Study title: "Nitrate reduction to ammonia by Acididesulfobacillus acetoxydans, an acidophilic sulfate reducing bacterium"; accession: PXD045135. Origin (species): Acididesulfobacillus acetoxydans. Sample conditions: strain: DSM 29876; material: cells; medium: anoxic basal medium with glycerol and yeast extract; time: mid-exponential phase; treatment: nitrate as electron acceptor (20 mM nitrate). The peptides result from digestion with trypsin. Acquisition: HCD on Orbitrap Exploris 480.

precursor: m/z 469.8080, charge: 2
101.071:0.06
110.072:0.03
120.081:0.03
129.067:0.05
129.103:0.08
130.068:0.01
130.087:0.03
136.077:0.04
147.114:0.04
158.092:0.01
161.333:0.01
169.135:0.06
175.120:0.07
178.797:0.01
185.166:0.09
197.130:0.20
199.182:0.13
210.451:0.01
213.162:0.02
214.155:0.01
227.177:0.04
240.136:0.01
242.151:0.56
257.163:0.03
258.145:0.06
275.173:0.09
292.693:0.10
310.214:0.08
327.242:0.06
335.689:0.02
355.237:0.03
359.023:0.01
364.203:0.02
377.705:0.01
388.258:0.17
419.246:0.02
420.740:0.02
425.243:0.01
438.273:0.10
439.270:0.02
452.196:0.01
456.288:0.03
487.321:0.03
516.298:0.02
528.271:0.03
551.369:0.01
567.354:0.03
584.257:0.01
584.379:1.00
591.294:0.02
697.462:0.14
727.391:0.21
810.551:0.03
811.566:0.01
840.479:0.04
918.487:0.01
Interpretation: GALIPVLQK
Estimated probability: 0.99
Other possibilities: none in contention
Mods: none; Calculated monoisotopic mass: 937.5961 Da; Precursor mass error: +5.7 ppm; Share of listed intensity explained: 81%; Backbone bonds with an ion: 7 of 8; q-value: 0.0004; Protein: NADH-quinone oxidoreductase subunit E-like (DEACI_0616, A0A8S0WX46); Protein's organism: Acididesulfobacillus acetoxydans; Neutral mass: 937.601 Da; Stretches of unproven order: G1-A2
Peak assignments: 101.07 a2+, 129.07 b2+, 129.10 y1-H2O+, 130.09 y1-NH3+, 147.11 y1+, 169.14 int(PV-CO), 185.17 int(VL-CO), 197.13 int(PV), 199.18 int(LI-CO), 213.16 int(VL), 214.16 a3+, 227.18 int(LI), 242.15 b3+, 257.16 y2-H2O+, 258.15 y2-NH3+, 275.17 y2+, 292.69 y5++, 310.21 int(IPV), 327.24 a4+, 355.24 b4+, 388.26 y3+, 438.27 int(PVLQ), 487.32 y4+, 567.35 y5-NH3+, 584.38 y5+, 697.46 y6+, 810.55 y7+